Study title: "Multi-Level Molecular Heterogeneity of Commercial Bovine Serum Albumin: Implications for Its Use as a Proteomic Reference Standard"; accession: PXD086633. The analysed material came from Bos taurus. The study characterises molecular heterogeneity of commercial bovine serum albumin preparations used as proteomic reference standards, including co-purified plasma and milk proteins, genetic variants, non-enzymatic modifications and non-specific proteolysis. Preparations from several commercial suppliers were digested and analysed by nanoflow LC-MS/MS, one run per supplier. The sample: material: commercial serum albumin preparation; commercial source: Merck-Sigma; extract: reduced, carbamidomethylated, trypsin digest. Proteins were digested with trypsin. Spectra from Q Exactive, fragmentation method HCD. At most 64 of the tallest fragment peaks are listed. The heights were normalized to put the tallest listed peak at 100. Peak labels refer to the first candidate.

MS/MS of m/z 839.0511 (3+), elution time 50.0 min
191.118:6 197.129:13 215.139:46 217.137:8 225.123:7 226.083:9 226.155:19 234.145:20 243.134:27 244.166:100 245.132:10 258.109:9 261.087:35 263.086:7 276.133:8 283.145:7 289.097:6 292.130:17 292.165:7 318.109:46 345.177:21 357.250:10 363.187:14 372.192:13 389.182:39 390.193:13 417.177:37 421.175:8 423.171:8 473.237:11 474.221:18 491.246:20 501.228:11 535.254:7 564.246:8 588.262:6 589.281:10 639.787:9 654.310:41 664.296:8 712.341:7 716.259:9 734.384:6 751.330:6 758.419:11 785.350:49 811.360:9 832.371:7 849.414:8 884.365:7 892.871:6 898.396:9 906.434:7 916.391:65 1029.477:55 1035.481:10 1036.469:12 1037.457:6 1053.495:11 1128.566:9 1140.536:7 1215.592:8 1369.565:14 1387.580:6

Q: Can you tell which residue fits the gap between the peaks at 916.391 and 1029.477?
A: The gap equals 113.086 and corresponds to leucine or isoleucine (L/I), which has a residue mass of 113.084.

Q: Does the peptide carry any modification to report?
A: Yes, the peptide bears carbamidomethylation on C11.

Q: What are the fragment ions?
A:
mz,ion
234.145,y_2+
363.187,y_3+
491.246,y_4+
654.310,y_5+
785.350,y_6+
916.391,y_7+
1029.477,y_8+
243.134,b_2+
1053.495,b_9+
1387.580,b_12+
345.177,y_3-H2O+
473.237,y_4-H2O+
474.221,y_4-NH3+
225.123,b_2-H2O+
372.192,b_3-H2O+
535.254,b_4-H2O+
734.384,b_6-H2O+
849.414,b_7-H2O+
906.434,b_8-H2O+
1035.481,b_9-H2O+
1036.469,b_9-NH3+
1369.565,b_12-H2O+
215.139,a_2+
217.137,int LM-CO
245.132,int LM
258.109,int QE
263.086,int MM
292.130,int YQ
292.165,int YK
421.175,int YQE
423.171,int MYQ

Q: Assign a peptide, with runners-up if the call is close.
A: ELFYKADGESC[Carbamidomethyl]SVLMMYQESK, very high

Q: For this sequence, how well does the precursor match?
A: +7.9 ppm, based on a calculated m/z of 839.0445.